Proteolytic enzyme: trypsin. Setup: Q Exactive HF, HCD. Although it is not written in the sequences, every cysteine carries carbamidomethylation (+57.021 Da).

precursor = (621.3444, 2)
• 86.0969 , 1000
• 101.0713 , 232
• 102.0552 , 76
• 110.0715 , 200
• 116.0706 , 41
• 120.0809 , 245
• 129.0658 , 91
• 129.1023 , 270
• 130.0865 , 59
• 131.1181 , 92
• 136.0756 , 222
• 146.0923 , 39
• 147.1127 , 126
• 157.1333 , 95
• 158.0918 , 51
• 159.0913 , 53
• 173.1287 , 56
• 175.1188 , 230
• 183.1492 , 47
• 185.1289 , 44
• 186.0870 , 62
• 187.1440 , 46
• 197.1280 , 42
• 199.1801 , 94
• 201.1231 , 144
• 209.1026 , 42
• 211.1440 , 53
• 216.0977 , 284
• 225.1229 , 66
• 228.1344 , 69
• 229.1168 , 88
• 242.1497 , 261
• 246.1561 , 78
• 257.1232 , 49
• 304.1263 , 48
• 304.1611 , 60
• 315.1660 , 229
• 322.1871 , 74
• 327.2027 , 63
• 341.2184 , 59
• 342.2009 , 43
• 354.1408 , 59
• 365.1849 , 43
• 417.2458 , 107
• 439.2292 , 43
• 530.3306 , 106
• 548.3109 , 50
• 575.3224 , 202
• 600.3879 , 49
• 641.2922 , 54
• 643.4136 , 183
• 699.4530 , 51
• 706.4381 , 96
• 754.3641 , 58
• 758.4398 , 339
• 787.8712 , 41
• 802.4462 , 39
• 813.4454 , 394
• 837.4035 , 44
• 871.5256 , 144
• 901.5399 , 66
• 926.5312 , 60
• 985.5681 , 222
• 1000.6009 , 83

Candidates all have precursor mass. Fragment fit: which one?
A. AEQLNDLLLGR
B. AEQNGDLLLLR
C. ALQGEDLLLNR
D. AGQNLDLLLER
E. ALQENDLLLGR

D, namely AGQNLDLLLER. The number of matched b and y ions is 1 for A, 1 for B, 2 for C, 10 for D and 2 for E.

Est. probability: 0.99
Fragment assignments: 86.0969 immonium L/I, 101.0713 a2+, 102.0552 immonium E, 129.0658 b2+, 158.0918 y1-NH3+, 175.1188 y1+, 257.1232 b3+, 304.1611 y2+, 342.2009 int. LDL, 354.1408 b4-NH3+, 417.2458 y3+, 530.3306 y4+, 548.3109 y9-H2O++, 643.4136 y5+, 758.4398 y6+, 871.5256 y7+, 985.5681 y8+